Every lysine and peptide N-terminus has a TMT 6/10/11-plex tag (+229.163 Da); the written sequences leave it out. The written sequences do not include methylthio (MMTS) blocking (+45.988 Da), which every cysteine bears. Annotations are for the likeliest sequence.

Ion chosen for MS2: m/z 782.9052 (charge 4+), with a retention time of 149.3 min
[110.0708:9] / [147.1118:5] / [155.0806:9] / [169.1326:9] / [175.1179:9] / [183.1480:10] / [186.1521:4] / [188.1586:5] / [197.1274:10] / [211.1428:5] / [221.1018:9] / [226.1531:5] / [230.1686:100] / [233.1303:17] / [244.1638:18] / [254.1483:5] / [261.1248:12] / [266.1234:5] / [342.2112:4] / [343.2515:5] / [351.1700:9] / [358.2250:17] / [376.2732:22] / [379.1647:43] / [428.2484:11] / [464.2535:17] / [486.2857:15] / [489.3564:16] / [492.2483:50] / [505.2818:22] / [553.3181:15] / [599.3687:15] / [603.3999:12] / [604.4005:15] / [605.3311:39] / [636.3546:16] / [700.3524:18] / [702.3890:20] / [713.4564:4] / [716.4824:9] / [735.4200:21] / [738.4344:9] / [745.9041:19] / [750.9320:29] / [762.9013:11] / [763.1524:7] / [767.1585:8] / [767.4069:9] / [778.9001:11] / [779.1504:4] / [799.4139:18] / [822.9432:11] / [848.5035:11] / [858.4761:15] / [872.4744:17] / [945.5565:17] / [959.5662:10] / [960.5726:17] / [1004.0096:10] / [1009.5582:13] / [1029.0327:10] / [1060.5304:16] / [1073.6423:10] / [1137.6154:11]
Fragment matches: 175.1179 -> y1, 553.3181 -> y4, 700.3524 -> y5, 799.4139 -> y6, 1009.5582 -> y8, 505.2818 -> y8++, 379.1647 -> b1, 492.2483 -> b2, 605.3311 -> b3, 702.3890 -> b4, 745.9041 -> b9++, 822.9432 -> b11++, 872.4744 -> b12++, 1060.5304 -> b15++, 636.3546 -> y5-CH4SO, 735.4200 -> y6-CH4SO, 848.5035 -> y7-CH4SO, 945.5565 -> y8-CH4SO, 351.1700 -> a1, 464.2535 -> a2, 254.1483 -> int PGV, 599.3687 -> int KSPG, 110.0708 -> imm(H), 230.1686 -> cleaved tag
Best match: CIIPNETKSPGVM(ox)DNPLVM(ox)HQLR
Estimated probability: 99%
Formula: C128[13C]8H228N34[15N]2O39S4; Precursor mass error: -4.5 ppm; Matched intensity: 56%; Backbone bonds with an ion: 12 of 22; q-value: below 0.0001

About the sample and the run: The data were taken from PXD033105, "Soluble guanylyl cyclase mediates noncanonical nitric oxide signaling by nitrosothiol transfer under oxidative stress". Organisms in this study: Mus musculus and Rattus norvegicus. The protease here was trypsin. The instrument was Q Exactive HF.